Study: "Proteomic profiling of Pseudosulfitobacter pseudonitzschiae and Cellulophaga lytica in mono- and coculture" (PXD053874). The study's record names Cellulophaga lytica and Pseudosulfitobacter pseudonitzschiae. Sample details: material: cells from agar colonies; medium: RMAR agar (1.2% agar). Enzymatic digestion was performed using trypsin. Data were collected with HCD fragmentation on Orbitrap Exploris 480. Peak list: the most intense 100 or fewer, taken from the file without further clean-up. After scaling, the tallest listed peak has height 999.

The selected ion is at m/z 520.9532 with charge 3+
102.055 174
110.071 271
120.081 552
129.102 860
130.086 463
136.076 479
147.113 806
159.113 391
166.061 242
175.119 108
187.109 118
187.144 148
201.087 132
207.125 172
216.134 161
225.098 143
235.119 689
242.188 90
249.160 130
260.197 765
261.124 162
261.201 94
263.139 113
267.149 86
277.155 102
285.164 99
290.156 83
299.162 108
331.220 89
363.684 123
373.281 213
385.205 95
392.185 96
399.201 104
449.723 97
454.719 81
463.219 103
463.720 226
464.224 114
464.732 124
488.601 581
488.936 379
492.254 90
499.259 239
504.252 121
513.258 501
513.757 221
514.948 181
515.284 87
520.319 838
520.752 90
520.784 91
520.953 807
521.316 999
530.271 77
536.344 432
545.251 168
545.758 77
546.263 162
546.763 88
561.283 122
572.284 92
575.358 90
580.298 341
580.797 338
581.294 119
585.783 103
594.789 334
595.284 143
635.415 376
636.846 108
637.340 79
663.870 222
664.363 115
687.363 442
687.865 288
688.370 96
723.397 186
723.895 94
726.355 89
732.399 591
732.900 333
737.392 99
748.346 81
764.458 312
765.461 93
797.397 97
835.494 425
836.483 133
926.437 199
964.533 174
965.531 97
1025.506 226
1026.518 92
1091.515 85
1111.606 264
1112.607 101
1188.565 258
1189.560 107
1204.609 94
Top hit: PHSKFEAEVYILK, 99%
Chemical formula: C74H113N17O20; Precursor error: +1.9 ppm; Bonds covered: 11 of 12; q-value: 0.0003; Protein: Elongation factor Tu (tuf, F0RA37); Protein positions: 302-314; Measured neutral mass: 1559.838 Da; Order not shown by the fragments: S3-K4
Fragment matches: imm. E 102.055; imm. H 110.071; imm. F 120.081; y1-H2O 129.102; y1-NH3 130.086; imm. Y 136.076; y1 147.113; y3^2 187.144; EA internal 201.087; a2 207.125; SK internal 216.134; HS internal 225.098; b2 235.119; y2-H2O 242.188; YI-CO internal 249.160; y2 260.197; y2 13C 261.201; VY internal 263.139; YI internal 277.155; b5-H2O^2 290.156; b5^2 299.162; b6^2 363.684; y3 373.281; EVY internal 392.185; b7^2 399.201; b8-H2O^2 454.719; AEVY internal 463.219; b8^2 463.720; b8^2 13C 464.224; y12^3 488.601; y12^3 13C 488.936; b9-H2O^2 504.252; b9^2 513.258; b9^2 13C 513.757; prec-H2O^3 514.948; prec-H2O^3 13C 515.284; prec^3 520.953; y4 536.344; b10-H2O^2 585.783; b10^2 594.789; y5 635.415; y11^2 663.870; y12-H2O^2 723.397; y12-H2O^2 13C 723.895; b6 726.355; y12^2 732.399; y12^2 13C 732.900; y6 764.458; y6 13C 765.461; b7 797.397; y7 835.494; b8 926.437; y8 964.533; y8 13C 965.531; b9 1025.506; b9 13C 1026.518; y9 1111.606; y9 13C 1112.607; b10 1188.565; b10 13C 1189.560